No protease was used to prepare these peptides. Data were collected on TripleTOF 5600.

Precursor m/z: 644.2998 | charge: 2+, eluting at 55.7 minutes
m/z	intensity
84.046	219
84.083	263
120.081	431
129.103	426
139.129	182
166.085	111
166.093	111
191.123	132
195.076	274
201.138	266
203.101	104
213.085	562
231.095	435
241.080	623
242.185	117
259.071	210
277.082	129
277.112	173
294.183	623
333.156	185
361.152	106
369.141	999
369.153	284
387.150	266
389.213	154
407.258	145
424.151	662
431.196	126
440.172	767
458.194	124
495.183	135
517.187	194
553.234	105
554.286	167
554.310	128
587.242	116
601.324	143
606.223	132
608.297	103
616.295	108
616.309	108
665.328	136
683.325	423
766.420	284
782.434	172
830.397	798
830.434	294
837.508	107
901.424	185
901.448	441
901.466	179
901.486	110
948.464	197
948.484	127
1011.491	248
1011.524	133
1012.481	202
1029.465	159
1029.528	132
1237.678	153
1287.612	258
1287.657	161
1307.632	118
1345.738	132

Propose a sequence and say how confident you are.
- EEQAFEM(ox)LKF: 99%

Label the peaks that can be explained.
166.09: y1 | 294.18: y2 | 407.26: y3 | 554.31: y4 | 683.33: y5 | 830.40: y6 | 901.45: y7 | 1029.53: y8 | 387.15: b3 | 458.19: b4 | 665.33: y5-H2O | 766.42: y6-CH4SO | 1011.49: y8-H2O | 1012.48: y8-NH3 | 241.08: b2-H2O | 369.14: b3-H2O | 440.17: b4-H2O | 587.24: b5-H2O | 553.23: b9-NH3++ | 231.10: a2 | 242.19: internal LK | 259.07: internal EM(ox)-H2O | 277.08: internal EM(ox) | 424.15: internal FEM(ox) | 495.18: internal AFEM(ox) | 84.05: imm E-H2O | 84.08: imm K-NH3 | 120.08: imm F